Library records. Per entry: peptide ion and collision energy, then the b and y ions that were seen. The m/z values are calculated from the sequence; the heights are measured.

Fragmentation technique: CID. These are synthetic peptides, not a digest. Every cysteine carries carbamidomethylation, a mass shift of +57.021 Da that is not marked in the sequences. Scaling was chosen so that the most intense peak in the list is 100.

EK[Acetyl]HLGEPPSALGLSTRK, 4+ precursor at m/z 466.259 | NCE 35
(331.203 : 1) [y6++]; (343.873 : 1) [y10+++]; (368.685 : 3) [b6++]; (376.224 : 71) [y11+++]; (387.745 : 1) [y7++]; (417.211 : 2) [b7++]; (419.238 : 2) [y12+++]; (423.264 : 1) [y8++]
(437.214 : 2) [b3]; (491.294 : 3) [y4]; (515.306 : 40) [y10++]; (521.626 : 1) [y15+++]; (563.833 : 100) [y11++]; (628.354 : 2) [y12++]; (656.865 : 3) [y13++]; (661.399 : 2) [y6]
(736.362 : 3) [b6]

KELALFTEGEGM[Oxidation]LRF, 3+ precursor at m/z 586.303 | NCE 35
(166.086 : 1) [y1]; (320.168 : 2) [y5++]; (322.187 : 7) [y2]; (384.689 : 1) [y6++]; (402.237 : 2) [b7++]; (413.200 : 7) [y7++]; (435.271 : 8) [y3]; (442.266 : 3) [b4]
(466.758 : 6) [b8++]; (477.721 : 3) [y8++]; (495.269 : 5) [b9++]; (528.245 : 7) [y9++]; (555.350 : 13) [b5]; (559.790 : 12) [b10++]; (601.779 : 10) [y10++]; (639.328 : 18) [y5]
(658.321 : 1) [y11++]; (661.818 : 4) [b12++]; (693.840 : 1) [y12++]; (702.419 : 8) [b6]; (718.361 : 9) [b13++]; (768.371 : 5) [y6]; (796.411 : 100) [b14++]; (803.466 : 3) [b7]
(814.903 : 1) [y14++]; (825.392 : 13) [y7]; (932.509 : 6) [b8]; (954.435 : 2) [y8]; (989.530 : 1) [b9]

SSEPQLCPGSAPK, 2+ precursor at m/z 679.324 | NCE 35
(244.166 : 2) [y2]; (315.203 : 2) [y3]; (527.771 : 100) [y10++]; (529.225 : 3) [b5]; (556.309 : 17) [y6]; (592.292 : 6) [y11++]; (642.309 : 8) [b6]; (716.340 : 15) [y7]
(802.340 : 9) [b7]; (829.424 : 5) [y8]; (957.482 : 1) [y9]; (1043.446 : 3) [b10]; (1054.535 : 11) [y10]; (1114.483 : 5) [b11]

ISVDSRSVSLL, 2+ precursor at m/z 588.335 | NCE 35
(201.123 : 23) [b2]; (245.186 : 16) [y2]; (300.192 : 3) [b3]; (332.218 : 15) [y3]; (373.196 : 1) [b7++]; (415.219 : 11) [b4]; (422.730 : 53) [b8++]; (431.286 : 4) [y4]
(466.246 : 24) [b9++]; (488.277 : 29) [y9++]; (502.251 : 5) [b5]; (518.318 : 6) [y5]; (522.788 : 72) [b10++]; (531.793 : 13) [y10++]; (658.352 : 18) [b6]; (674.420 : 9) [y6]
(745.384 : 14) [b7]; (761.452 : 25) [y7]; (844.452 : 100) [b8]; (876.479 : 43) [y8]; (931.484 : 70) [b9]; (975.547 : 44) [y9]; (1044.568 : 24) [b10]; (1062.579 : 16) [y10]

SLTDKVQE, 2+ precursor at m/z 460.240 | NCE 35
(148.060 : 8) [y1]; (201.123 : 31) [b2]; (276.119 : 3) [y2]; (302.171 : 6) [b3]; (360.182 : 6) [y6++]; (375.187 : 2) [y3]; (386.714 : 8) [b7++]; (416.724 : 6) [y7++]
(417.198 : 2) [b4]; (503.282 : 2) [y4]; (545.293 : 2) [b5]; (618.309 : 11) [y5]; (644.361 : 8) [b6]; (719.357 : 100) [y6]; (772.420 : 27) [b7]

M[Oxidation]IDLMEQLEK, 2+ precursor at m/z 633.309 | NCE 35
(261.127 : 16) [b2]; (276.155 : 6) [y2]; (376.154 : 28) [b3]; (389.239 : 10) [y3]; (489.238 : 22) [b4]; (503.250 : 1) [y8++]; (517.298 : 13) [y4]; (559.792 : 1) [y9++]
(620.278 : 13) [b5]; (646.341 : 38) [y5]; (749.321 : 7) [b6]; (777.381 : 47) [y6]; (877.379 : 7) [b7]; (890.465 : 29) [y7]; (990.463 : 10) [b8]; (1005.492 : 100) [y8]
(1118.576 : 4) [y9]; (1119.506 : 16) [b9]

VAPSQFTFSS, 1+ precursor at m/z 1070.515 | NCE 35
(483.256 : 1) [b5]; (588.266 : 1) [y5]; (630.325 : 8) [b6]; (716.325 : 2) [y6]; (731.372 : 6) [b7]; (878.441 : 35) [b8]; (900.410 : 100) [y8]; (965.473 : 20) [b9]
(971.447 : 2) [y9]

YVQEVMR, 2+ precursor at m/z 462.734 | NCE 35
(175.119 : 4) [y1]; (263.139 : 30) [b2]; (267.639 : 1) [y4++]; (306.159 : 7) [y2]; (331.668 : 16) [y5++]; (381.202 : 3) [y6++]; (391.198 : 11) [b3]; (405.228 : 7) [y3]
(520.240 : 4) [b4]; (534.270 : 22) [y4]; (619.309 : 4) [b5]; (662.329 : 100) [y5]; (750.349 : 3) [b6]; (761.397 : 4) [y6]

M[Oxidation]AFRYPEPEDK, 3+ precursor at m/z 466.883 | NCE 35
(147.113 : 7) [y1]; (219.080 : 13) [b2]; (244.621 : 27) [y4++]; (261.628 : 5) [b4++]; (262.140 : 45) [y2]; (309.142 : 2) [y5++]; (343.160 : 14) [b5++]; (357.669 : 33) [y6++]
(366.148 : 5) [b3]; (391.182 : 7) [y3]; (439.201 : 23) [y7++]; (456.208 : 68) [b7++]; (488.235 : 100) [y4]; (504.734 : 6) [b8++]; (517.251 : 21) [y8++]; (522.249 : 9) [b4]
(569.255 : 40) [b9++]; (590.785 : 98) [y9++]; (617.278 : 13) [y5]; (626.769 : 39) [b10++]; (685.313 : 20) [b5]; (714.330 : 18) [y6]; (877.394 : 3) [y7]; (911.408 : 17) [b7]

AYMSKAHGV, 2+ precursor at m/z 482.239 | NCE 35
(175.108 : 5) [y2]; (235.108 : 38) [b2]; (312.167 : 8) [y3]; (365.189 : 50) [y7++]; (366.148 : 19) [b3]; (383.204 : 10) [y4]; (395.189 : 23) [b7++]; (423.700 : 14) [b8++]
(446.721 : 37) [y8++]; (453.180 : 5) [b4]; (511.299 : 12) [y5]; (581.275 : 3) [b5]; (598.331 : 69) [y6]; (652.312 : 4) [b6]; (729.371 : 100) [y7]; (789.371 : 11) [b7]

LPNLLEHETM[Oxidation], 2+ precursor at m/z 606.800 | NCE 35
(211.144 : 4) [b2]; (267.101 : 11) [y2]; (325.187 : 12) [b3]; (396.144 : 3) [y3]; (409.232 : 1) [b7++]; (438.271 : 12) [b4]; (444.710 : 1) [y7++]; (473.753 : 5) [b8++]
(501.732 : 9) [y8++]; (524.277 : 20) [b9++]; (533.202 : 19) [y4]; (550.258 : 100) [y9++]; (551.355 : 9) [b5]; (662.245 : 14) [y5]; (680.398 : 10) [b6]; (775.329 : 29) [y6]
(817.457 : 8) [b7]; (888.413 : 8) [y7]; (946.499 : 16) [b8]; (1002.456 : 15) [y8]; (1047.547 : 25) [b9]; (1099.509 : 3) [y9]